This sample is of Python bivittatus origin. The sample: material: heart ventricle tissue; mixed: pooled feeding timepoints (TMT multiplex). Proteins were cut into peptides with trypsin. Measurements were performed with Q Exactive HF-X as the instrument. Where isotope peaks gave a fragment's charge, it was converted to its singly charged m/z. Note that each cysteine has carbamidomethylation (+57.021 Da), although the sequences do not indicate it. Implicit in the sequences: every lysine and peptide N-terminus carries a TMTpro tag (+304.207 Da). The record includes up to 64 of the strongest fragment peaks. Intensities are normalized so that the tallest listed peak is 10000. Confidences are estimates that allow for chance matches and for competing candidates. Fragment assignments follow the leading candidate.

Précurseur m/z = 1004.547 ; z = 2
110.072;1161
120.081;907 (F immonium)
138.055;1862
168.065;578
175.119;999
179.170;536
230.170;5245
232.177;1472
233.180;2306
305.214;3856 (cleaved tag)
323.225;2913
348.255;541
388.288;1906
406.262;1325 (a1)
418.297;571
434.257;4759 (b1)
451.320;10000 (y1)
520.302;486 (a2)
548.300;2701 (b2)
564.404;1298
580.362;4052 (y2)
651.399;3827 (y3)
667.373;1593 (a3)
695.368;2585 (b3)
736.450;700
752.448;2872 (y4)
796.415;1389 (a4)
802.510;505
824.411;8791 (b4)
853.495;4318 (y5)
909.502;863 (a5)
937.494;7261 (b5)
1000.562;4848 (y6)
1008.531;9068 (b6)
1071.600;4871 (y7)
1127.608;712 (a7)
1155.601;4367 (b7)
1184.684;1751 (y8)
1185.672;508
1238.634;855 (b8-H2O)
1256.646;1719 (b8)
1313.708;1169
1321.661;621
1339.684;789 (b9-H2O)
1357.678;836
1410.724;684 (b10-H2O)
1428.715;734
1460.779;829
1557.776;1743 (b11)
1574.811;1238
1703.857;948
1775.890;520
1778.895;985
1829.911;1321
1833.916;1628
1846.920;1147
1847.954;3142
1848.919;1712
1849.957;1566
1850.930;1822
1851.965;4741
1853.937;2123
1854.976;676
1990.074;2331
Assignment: ENFELAFTTAEK [99%]
Monoisotopic mass: 2007.0810 Da | Backbone bonds with an ion: 11 of 11 | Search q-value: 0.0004 | From protein: Smoothelin-like protein 2 (SMTNL2, A0A9F2PL82) | Position in protein: 427-438 | Order not shown by the fragments: none